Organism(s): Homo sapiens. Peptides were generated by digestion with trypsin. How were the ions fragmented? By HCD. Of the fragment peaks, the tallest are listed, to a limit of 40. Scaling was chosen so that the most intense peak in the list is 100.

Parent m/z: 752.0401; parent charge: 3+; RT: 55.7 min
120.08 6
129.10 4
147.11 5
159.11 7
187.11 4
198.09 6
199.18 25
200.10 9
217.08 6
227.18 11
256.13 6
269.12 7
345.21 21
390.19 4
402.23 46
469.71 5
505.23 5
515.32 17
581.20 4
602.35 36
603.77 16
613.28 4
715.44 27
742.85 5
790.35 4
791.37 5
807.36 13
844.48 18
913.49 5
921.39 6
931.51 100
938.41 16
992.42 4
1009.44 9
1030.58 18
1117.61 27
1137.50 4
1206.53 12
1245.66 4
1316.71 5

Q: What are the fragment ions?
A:
147.11,y1
345.21,y3
402.23,y4
515.32,y5
602.35,y6
715.44,y7
844.48,y8
931.51,y9
1030.58,y10
1117.61,y11
1245.66,y12
1316.71,y13
227.18,b2
807.36,b7
938.41,b8
1009.44,b9
1137.50,b10
129.10,y1-H2O
913.49,y9-H2O
790.35,b7-NH3
921.39,b8-NH3
992.42,b9-NH3
1206.53,b11-H2O
199.18,a2
159.11,SV-CO internal
187.11,SV internal
200.10,AQ internal
217.08,SE internal
256.13,GPT internal
120.08,imm(F)

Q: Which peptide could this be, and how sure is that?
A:
* LLDGM(ox)NFMAQSVSELSLGPTK, probability 95%
* LLDGMNFM(ox)AQSVSELSLGPTK, probability 5%
The fragments leave the site open.

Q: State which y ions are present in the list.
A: y1, y3, y4, y5, y6, y7, y8, y9, y10, y11, y12 and y13.